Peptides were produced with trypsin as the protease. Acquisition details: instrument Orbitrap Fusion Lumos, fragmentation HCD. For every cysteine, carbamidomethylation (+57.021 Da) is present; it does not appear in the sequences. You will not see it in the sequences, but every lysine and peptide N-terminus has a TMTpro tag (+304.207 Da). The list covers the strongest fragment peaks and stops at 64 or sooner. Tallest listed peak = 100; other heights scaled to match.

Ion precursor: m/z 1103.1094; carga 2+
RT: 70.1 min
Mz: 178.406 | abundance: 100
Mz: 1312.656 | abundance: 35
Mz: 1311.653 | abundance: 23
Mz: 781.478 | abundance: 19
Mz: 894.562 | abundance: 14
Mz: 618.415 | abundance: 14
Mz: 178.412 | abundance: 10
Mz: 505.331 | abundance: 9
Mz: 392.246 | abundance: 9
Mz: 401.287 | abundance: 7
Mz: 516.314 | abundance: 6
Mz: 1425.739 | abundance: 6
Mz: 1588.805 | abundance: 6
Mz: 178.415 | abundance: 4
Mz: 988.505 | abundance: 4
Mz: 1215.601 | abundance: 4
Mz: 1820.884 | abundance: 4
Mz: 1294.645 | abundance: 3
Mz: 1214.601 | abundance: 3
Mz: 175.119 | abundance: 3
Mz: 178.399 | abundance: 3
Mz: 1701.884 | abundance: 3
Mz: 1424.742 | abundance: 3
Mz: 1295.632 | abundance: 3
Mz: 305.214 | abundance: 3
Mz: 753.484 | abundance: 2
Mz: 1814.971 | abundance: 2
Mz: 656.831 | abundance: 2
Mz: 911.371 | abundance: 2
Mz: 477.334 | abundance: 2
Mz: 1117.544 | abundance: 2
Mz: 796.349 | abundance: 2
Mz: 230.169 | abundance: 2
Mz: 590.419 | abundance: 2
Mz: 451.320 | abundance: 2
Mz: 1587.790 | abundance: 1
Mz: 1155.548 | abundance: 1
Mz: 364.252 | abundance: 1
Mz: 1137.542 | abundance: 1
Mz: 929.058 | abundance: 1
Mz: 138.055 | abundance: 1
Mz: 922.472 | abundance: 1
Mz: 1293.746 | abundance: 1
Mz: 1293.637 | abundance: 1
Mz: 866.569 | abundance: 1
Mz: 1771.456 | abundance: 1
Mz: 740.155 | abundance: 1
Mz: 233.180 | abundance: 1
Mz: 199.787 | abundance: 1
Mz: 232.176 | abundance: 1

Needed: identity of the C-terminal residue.
Arginine, written R.

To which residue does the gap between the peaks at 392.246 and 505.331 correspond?
The gap amounts to 113.085; the matching residue is leucine or isoleucine (L/I) at residue mass 113.084.

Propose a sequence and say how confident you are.
SLLYLPPEQQTDDLLR [almost certain]

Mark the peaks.
mz,ion
175.119,y1
305.214,whole tag
364.252,a1
392.246,b1
401.287,y3
477.334,a2
505.331,b2
516.314,y4
590.419,a3
618.415,b3
753.484,a4
781.478,b4
866.569,a5
894.562,b5
988.505,y8
1117.544,y9
1214.601,y10
1215.601,y10 iso1
1293.637,y11-H2O
1311.653,y11
1312.656,y11 iso1
1424.742,y12
1587.790,y13

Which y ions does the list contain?
y1, y3, y4, y8, y9, y10, y11, y12 and y13.